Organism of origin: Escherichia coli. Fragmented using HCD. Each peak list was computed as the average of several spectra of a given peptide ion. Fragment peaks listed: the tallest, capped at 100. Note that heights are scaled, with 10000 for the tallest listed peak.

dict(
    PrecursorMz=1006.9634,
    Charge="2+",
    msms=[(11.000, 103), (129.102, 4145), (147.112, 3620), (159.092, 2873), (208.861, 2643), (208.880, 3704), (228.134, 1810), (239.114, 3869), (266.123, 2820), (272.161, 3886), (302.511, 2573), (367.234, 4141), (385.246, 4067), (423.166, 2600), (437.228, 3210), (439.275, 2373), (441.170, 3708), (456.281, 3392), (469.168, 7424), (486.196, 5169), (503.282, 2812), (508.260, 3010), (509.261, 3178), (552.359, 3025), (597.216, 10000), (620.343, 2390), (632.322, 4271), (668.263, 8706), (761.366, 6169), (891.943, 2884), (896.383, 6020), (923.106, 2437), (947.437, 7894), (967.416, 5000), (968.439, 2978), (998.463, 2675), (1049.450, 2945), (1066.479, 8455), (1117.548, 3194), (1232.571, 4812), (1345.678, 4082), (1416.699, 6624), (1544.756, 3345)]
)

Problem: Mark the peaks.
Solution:
129.102 → y1-H2O
147.112 → y1
159.092 → immonium W
228.134 → QV internal
239.114 → TH internal
266.123 → HQ internal
441.170 → a4
469.168 → b4
503.282 → y4
597.216 → b5
632.322 → y5
668.263 → b6
761.366 → y6
891.943 → y15²⁺
896.383 → b8
947.437 → y7
967.416 → b9
998.463 → parent-NH3²⁺
1049.450 → b10-NH3
1066.479 → b10
1117.548 → y9
1232.571 → y10
1345.678 → y11
1416.699 → y12
1544.756 → y13

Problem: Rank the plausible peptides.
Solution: DDTHQALDAVWEEEQVK (confidence 0.99)

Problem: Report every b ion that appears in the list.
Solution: b4, b5, b6, b8, b9 and b10.

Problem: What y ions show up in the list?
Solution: y1, y4, y5, y6, y7, y9, y10, y11, y12, y13 and y15.